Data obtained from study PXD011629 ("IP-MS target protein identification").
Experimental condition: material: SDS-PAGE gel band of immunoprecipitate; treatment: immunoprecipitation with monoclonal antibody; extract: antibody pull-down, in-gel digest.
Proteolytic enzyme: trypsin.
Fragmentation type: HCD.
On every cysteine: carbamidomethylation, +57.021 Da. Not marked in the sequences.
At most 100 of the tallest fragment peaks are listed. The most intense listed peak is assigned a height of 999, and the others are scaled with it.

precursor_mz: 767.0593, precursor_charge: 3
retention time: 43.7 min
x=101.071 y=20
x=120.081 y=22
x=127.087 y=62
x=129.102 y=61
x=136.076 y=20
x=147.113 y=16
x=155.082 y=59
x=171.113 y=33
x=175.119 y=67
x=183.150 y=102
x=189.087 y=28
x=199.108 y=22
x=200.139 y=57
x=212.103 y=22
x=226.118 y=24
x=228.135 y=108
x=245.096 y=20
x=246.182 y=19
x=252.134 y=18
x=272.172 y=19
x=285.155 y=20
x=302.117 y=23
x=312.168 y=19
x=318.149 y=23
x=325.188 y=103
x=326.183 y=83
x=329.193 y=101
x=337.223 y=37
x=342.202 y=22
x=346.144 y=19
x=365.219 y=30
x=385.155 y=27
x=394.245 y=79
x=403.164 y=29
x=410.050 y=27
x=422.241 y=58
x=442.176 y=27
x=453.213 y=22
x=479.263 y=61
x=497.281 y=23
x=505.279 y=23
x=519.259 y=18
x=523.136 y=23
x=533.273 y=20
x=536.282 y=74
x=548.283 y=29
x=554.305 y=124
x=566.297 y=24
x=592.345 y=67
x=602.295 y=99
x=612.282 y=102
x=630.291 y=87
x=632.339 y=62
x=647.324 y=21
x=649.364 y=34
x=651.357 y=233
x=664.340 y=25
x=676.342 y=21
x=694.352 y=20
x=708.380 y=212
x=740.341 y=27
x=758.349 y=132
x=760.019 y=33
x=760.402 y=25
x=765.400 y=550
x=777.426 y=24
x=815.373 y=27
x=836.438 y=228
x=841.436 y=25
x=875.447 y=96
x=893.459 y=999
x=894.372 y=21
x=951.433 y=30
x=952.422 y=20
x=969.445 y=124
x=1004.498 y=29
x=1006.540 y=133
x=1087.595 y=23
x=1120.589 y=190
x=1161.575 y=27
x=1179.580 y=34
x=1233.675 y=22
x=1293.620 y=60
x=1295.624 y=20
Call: GPM[Oxidation]TGGIQGPGPINIGAGGPPQGPR
Posterior probability: 99%
PTMs: oxidation on M3
Calculated mass: 2298.1539 Da
Error: +0.9 ppm
Bond coverage: 19 of 24
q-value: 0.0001
Species: Homo sapiens
Neutral mass: 2298.156 Da
What each peak is: 101.071 is Imm-Q, 127.087 is a2, 155.082 is b2, 171.113 is int. GI, 175.119 is y1, 200.139 is int. IN-28, 212.103 is int. GPG, 226.118 is int. PQ, 228.135 is int. IN, 245.096 is int. PM[Oxidation], 252.134 is int. PGP, 272.172 is y2, 285.155 is int. NIG, 302.117 is b3, 312.168 is y3-17, 325.188 is int. PIN, 326.183 is y6^2, 329.193 is y3, 346.144 is int. PM[Oxidation]T, 365.219 is int. PGPI, 385.155 is b4-18, 403.164 is b4, 442.176 is b5-18, 453.213 is b6-64, 479.263 is int. PGPIN, 554.305 is y5, 566.297 is b7-64, 592.345 is int. PGPINI, 602.295 is a7, 612.282 is b7-18, 630.291 is b7, 651.357 is y6, 694.352 is b8-64, 708.380 is y7, 740.341 is b8-18, 758.349 is b8, 765.400 is y8, 815.373 is b9, 836.438 is y9, 893.459 is y10, 951.433 is b11-18, 952.422 is b11-17, 969.445 is b11, 1006.540 is y11, 1120.589 is y12, 1161.575 is b13-18, 1179.580 is b13, 1233.675 is y13, 1293.620 is b14